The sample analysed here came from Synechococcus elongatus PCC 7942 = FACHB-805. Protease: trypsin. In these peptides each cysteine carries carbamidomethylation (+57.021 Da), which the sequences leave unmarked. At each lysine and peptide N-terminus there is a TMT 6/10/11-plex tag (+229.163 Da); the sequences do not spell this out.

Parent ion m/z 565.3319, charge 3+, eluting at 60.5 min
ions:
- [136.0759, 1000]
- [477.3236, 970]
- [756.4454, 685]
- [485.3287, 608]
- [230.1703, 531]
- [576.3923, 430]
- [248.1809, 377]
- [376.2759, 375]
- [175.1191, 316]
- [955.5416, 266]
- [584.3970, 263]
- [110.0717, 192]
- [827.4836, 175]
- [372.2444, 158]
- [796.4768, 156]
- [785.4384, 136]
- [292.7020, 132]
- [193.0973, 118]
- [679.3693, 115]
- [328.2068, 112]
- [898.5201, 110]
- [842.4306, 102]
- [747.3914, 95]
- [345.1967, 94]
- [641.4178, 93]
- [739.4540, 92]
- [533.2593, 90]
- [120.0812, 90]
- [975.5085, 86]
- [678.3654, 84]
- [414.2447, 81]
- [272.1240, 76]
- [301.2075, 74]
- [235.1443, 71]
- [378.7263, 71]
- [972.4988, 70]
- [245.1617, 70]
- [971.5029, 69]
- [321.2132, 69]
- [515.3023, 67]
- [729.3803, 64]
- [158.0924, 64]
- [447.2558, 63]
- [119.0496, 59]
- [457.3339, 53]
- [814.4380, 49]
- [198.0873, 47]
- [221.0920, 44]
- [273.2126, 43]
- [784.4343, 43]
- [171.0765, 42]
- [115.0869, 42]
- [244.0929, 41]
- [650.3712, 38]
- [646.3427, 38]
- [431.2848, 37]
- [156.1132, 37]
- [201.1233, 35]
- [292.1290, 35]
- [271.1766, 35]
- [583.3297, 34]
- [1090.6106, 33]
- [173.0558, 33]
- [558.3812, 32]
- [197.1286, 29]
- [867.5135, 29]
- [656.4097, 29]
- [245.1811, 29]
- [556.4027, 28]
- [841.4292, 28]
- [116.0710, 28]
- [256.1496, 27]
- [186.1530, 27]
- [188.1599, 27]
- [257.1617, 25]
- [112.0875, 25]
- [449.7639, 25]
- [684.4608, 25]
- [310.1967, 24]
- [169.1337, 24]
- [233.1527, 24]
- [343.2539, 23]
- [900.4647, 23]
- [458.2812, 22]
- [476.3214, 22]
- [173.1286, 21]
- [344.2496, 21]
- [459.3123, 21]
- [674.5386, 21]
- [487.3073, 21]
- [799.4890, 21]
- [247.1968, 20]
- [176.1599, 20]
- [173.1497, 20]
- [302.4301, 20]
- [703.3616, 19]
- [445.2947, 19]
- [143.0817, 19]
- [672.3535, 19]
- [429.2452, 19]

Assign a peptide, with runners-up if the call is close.
AALVGDAAGYVTK
Probability: 99%

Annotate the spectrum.
376.2759 y1 | 477.3236 y2 | 576.3923 y3 | 739.4540 y4 | 796.4768 y5 | 867.5135 y6 | 301.2075 b1 | 372.2444 b2 | 485.3287 b3 | 584.3970 b4 | 641.4178 b5 | 756.4454 b6 | 827.4836 b7 | 898.5201 b8 | 955.5416 b9 | 459.3123 y2-H2O | 558.3812 y3-H2O | 273.2126 a1 | 344.2496 a2 | 457.3339 a3 | 556.4027 a4 | 799.4890 a7 | 115.0869 int AA-CO | 143.0817 int AA | 173.0558 int GD | 173.1286 int VT-CO | 193.0973 int GY-CO | 201.1233 int VT | 221.0920 int GY | 244.0929 int GDA | 272.1240 int VGD | 292.1290 int AGY | 136.0759 immonium Y | 230.1703 cleaved tag
Probable co-eluting peptide: DIGYYLR/2 at m/z 564.82, with 175.1191 y1 | 458.2812 b2 | 515.3023 b3 | 678.3654 b4 | 784.4343 y6 | 841.4292 b5